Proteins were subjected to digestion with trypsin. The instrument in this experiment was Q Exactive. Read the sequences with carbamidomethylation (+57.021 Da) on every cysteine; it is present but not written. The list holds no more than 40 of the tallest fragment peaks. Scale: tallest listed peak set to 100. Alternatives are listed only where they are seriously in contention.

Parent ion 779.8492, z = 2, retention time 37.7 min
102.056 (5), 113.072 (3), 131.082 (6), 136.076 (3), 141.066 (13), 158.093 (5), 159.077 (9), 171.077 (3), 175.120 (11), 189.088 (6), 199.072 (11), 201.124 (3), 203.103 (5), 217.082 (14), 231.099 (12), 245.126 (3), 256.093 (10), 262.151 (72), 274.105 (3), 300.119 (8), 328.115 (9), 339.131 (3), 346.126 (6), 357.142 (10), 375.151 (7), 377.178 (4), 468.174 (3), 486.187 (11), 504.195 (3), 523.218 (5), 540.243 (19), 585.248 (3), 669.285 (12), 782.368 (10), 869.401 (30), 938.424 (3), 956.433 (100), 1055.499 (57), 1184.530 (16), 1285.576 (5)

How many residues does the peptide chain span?
The peptide is 14 residues long.

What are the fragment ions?
956.433 y8 | 262.151 y2 | 1055.499 y9 | 869.401 y7 | 540.243 y4 | 217.082 internal-TD | 141.066 b2-H2O | 669.285 y5 | 231.099 internal-TE | 486.187 b5-H2O | 199.072 internal-TD-H2O | 175.120 y1 | 782.368 y6 | 256.093 b3-H2O | 357.142 b4-H2O | 159.077 b2 | 328.115 internal-DTE-H2O | 375.151 b4 | 346.126 internal-DTE | 189.088 internal-TD-CO | 131.082 a2 | 158.093 y1-NH3 | 203.103 internal-TE-CO | 102.056 immonium E | 523.218 y4-NH3 | 377.178 y3 | 938.424 y8-H2O | 274.105 b3 | 585.248 b6-H2O | 504.195 b5 | 136.076 immonium Y | 245.126 y2-NH3 | 201.124 internal-SI

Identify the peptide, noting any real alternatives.
GTDTEVSSIEYDSR
Posterior probability: 0.99

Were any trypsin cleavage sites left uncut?
It has none.